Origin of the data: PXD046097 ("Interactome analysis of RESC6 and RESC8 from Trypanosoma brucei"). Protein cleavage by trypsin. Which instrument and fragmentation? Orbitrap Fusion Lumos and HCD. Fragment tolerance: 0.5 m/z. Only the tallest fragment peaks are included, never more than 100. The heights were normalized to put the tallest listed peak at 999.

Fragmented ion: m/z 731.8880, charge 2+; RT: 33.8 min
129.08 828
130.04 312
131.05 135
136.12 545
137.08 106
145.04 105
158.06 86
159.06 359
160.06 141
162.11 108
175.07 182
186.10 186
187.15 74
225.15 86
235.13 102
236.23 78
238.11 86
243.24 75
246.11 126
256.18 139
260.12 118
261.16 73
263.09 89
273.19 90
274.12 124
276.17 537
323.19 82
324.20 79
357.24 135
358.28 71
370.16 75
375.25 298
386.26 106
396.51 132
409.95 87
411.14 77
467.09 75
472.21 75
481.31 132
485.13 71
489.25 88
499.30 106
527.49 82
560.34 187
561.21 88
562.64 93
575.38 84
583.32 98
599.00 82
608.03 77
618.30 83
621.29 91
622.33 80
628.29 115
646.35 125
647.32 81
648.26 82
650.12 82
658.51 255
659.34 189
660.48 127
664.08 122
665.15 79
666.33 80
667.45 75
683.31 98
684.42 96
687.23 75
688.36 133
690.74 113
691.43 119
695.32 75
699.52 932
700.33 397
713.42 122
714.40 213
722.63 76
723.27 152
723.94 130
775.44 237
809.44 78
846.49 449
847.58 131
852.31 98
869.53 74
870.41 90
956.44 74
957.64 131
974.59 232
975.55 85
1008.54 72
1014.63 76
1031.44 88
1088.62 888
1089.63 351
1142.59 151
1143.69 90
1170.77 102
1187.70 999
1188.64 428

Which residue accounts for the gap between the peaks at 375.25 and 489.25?
The distance between the peaks is 114.00, which fits the residue mass of asparagine (N), 114.04.

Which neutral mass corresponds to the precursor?
1461.761 Da, which is the difference m/z − 1.00728 multiplied by 2.

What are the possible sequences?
{"FKVNQAEQEITR": "high, 99%"}

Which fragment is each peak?
- y(1), 175.07
- y(2) or b(2), 276.17
- b(3)-H2O, 357.24
- b(3), 375.25
- b(4)-NH3, 472.21
- b(4), 489.25
- y(5), 646.35
- y(11)^2, 658.51
- b(6), 688.36
- y(6), 775.44
- y(7), 846.49
- y(7) iso1, 847.58
- y(8)-H2O, 956.44
- y(8), 974.59
- y(8) iso1, 975.55
- y(9), 1088.62
- y(9) iso1, 1089.63
- y(10), 1187.70
- y(10) iso1, 1188.64

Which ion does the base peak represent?
m/z 1187.70 represents y(10), namely the last 10 residues (VNQAEQEITR), charge 1+.

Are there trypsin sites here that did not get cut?
Total missed: 1 (after K2).

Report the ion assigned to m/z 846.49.
Ion: y(7). m/z: 846.49. Corresponds to the last 7 residues (AEQEITR), charge 1+.

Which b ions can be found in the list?
b3, b4 and b6.